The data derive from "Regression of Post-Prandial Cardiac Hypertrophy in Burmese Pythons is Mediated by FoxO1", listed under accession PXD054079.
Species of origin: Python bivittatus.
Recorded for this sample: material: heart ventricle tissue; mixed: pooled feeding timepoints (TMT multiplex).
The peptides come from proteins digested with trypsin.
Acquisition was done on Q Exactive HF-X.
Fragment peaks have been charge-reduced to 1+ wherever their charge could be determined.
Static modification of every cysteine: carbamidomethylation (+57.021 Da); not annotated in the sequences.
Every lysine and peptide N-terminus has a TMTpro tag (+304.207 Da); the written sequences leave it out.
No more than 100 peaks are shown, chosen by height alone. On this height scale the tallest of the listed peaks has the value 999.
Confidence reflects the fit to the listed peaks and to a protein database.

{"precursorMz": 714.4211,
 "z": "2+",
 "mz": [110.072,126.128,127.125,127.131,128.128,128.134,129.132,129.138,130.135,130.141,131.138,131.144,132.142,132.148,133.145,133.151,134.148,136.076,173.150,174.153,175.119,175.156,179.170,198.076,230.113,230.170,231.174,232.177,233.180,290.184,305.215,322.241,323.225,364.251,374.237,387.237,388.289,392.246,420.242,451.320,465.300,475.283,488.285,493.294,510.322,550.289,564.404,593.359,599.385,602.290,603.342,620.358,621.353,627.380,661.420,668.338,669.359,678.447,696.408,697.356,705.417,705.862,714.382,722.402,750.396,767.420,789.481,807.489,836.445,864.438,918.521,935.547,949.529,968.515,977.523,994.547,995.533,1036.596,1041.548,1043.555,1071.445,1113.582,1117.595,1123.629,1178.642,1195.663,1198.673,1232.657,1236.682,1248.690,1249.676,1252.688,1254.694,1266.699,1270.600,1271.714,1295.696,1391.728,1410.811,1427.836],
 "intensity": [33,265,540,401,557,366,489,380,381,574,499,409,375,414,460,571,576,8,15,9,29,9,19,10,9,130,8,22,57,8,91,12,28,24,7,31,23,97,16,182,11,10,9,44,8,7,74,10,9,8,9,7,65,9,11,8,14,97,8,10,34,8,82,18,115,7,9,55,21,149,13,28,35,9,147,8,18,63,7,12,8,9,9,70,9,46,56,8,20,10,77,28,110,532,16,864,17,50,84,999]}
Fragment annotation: reporter ion 126.128, reporter ion 127.125, reporter ion 127.131, reporter ion 128.128, reporter ion 128.134, reporter ion 129.132, reporter ion 129.138, reporter ion 130.135, reporter ion 130.141, reporter ion 131.138, reporter ion 131.144, reporter ion 132.142, reporter ion 132.148, reporter ion 133.145, reporter ion 133.151, reporter ion 134.148, tag ion 305.215, a1 364.251, b1 392.246, y1 451.320, a2 465.300, b2-H2O 475.283, b2 493.294, y2 564.404, a3 593.359, b3-H2O 603.342, b3 621.353, y3-NH3 661.420, y3 678.447, prec-H2O^2 705.417, a4 722.402, b4 750.396, y4-H2O 789.481, y4 807.489, a5 836.445, b5 864.438, y5-NH3 918.521, y5 935.547, a6 949.529, b6 977.523, y6 1036.596, prec 1427.836
Assignment: STQENLK
Conf.: 99%
PTMs: only the fixed ones
Elemental formula: C49[13C]14H108N12[15N]4O20
Cleavages seen: 6 of 6
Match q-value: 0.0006
Neutral mass: 1426.828 Da